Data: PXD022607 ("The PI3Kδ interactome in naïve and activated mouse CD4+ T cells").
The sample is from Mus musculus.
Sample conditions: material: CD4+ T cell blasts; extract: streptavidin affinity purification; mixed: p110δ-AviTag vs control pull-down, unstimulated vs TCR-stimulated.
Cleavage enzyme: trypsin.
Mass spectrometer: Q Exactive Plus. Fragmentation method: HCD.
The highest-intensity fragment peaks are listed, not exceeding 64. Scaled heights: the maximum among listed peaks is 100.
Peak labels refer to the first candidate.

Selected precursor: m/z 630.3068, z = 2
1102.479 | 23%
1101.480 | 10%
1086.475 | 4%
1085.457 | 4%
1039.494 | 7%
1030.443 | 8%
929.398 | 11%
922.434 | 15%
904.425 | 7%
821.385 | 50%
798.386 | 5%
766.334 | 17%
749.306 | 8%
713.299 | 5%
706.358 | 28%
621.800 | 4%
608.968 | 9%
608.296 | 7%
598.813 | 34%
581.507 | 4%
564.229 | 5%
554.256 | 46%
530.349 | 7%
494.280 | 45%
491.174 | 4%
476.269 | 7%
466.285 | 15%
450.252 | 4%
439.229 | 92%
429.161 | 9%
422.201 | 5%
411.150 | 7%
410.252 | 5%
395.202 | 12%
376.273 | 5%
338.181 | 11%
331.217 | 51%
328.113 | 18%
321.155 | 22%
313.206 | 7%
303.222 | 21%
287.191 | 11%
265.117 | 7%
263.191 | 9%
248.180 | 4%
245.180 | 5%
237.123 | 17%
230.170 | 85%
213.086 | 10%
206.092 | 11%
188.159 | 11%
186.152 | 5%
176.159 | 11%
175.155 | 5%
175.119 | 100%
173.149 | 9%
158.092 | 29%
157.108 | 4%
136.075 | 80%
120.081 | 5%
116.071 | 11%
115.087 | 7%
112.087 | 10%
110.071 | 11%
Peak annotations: 175.119 is y1; 439.229 is y3; 230.170 is intact tag; 136.075 is immonium Y; 331.217 is b1; 821.385 is b5; 554.256 is y4; 494.280 is b2; 158.092 is y1-NH3; 706.358 is b4; 321.155 is y2-NH3; 303.222 is a1; 328.113 is int. PDD; 766.334 is y6; 237.123 is int. TY-CO; 466.285 is a2; 922.434 is b6; 929.398 is y7; 338.181 is y2; 112.087 is immonium R-NH3; 213.086 is int. PD; 429.161 is int. PDDT; 749.306 is y6-NH3; 476.269 is b2-H2O; 904.425 is b6-H2O; 265.117 is int. TY; 422.201 is y3-NH3; 621.800 is parent-NH3(2+); 491.174 is int. YPDD; 157.108 is y1-H2O
Proposed peptide: (+229.16)-TYPDDTYR (secure)
Modified residues: a TMT 6/10/11-plex tag on the N-terminus
Mass error: -3.4 ppm
Matched intensity: 74%
Bonds covered: 6 of 7
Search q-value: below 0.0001
From protein: Nuclear receptor subfamily 2 group C member 1 (Nr2c1, Q505F1)
Organism: Mus musculus
Residues the ladder does not order: P3-D4